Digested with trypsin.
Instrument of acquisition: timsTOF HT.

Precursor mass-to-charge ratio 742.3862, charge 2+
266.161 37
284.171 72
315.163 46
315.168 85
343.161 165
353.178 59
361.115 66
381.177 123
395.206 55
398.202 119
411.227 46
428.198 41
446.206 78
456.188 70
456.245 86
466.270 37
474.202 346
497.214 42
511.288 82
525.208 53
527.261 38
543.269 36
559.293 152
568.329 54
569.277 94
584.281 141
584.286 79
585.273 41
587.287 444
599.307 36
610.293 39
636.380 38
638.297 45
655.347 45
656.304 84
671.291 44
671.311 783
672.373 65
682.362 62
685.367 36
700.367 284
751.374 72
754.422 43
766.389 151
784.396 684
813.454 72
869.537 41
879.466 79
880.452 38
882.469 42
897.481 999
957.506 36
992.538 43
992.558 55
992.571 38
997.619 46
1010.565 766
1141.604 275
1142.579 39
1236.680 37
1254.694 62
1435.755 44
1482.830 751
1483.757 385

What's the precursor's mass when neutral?
1482.758 Da, the result of (m/z minus 1.00728) times 2.

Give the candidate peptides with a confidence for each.
GGDLMLILSGNEHK
Match confidence: near certain

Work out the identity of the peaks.
284.171: y2, 527.261: y4, 584.281: y5, 671.311: y6, 784.396: y7, 897.481: y8, 1010.565: y9, 1141.604: y10, 1254.694: y11, 685.367: y12++, 343.161: b4, 474.202: b5, 587.287: b6, 700.367: b7, 813.454: b8, 957.506: b10, 266.161: y2-H2O, 395.206: y3-H2O, 766.389: y7-H2O, 879.466: y8-H2O, 880.452: y8-NH3, 992.558: y9-H2O, 1236.680: y11-H2O, 456.188: b5-H2O, 569.277: b6-H2O, 682.362: b7-H2O, 882.469: b9-H2O, 315.168: a4, 446.206: a5, 559.293: a6, 672.373: a7, 1483.757: p

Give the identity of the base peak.
Peak at m/z 897.481, assigned y8: the last 8 residues (ILSGNEHK), charge 1+.

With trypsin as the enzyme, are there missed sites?
It has none.